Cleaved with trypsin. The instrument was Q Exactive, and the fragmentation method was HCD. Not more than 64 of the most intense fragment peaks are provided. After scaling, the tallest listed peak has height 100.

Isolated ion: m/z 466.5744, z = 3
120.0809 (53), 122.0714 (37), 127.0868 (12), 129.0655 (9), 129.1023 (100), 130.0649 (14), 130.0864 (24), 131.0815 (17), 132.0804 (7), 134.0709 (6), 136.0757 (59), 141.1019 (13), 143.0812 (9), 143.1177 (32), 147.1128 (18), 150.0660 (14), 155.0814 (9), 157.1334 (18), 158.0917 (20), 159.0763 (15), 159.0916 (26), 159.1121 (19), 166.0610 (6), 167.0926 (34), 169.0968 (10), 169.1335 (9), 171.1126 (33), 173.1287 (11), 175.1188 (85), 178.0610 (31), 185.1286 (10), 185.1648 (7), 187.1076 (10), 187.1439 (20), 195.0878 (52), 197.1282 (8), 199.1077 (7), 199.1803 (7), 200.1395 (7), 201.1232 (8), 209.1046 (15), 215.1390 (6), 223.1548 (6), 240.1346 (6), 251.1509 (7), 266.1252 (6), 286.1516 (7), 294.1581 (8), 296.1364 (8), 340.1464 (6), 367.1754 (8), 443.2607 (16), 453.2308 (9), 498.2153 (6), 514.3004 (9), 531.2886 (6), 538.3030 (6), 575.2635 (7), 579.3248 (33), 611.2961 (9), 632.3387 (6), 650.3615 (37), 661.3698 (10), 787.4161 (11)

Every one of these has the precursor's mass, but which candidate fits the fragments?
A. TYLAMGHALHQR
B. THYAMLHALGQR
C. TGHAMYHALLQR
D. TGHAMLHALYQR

Selected: D, TGHAMLHALYQR. Ion matches (b and y): 1 for A, 1 for B, 5 for C and 9 for D.

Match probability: 0.99
Assignments: 175.1188 -> y1, 579.3248 -> y4, 650.3615 -> y5, 787.4161 -> y6, 159.0763 -> b2, 296.1364 -> b3, 367.1754 -> b4, 498.2153 -> b5, 611.2961 -> b6, 158.0917 -> y1-NH3, 286.1516 -> y2-NH3, 131.0815 -> a2, 266.1252 -> int(GHA), 340.1464 -> int(HAM), 453.2308 -> int(HAML), 136.0757 -> Imm-Y